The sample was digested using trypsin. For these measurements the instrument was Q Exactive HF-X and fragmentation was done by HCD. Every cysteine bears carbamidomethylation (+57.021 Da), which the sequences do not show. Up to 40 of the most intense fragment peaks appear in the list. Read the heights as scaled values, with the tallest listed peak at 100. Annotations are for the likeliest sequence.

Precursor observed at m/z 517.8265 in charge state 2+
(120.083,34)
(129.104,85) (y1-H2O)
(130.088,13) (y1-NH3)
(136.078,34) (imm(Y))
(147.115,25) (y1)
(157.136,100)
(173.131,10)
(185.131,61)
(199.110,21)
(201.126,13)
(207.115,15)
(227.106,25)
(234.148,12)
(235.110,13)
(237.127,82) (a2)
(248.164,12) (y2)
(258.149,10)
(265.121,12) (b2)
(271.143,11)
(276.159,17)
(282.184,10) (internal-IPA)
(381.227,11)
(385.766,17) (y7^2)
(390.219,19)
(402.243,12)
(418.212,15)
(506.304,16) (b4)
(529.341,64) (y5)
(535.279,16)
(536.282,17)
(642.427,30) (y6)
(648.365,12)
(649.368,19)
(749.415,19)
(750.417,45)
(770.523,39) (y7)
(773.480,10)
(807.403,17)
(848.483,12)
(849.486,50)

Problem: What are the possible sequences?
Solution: TYKIPALTK
Conf.: 0.90
Likely co-fragmented peptide: AIVTLTAESK/2 at m/z 516.81, with b2 185.131, y2 234.148, y5 535.279, y6 648.365, y7 749.415, y8 848.483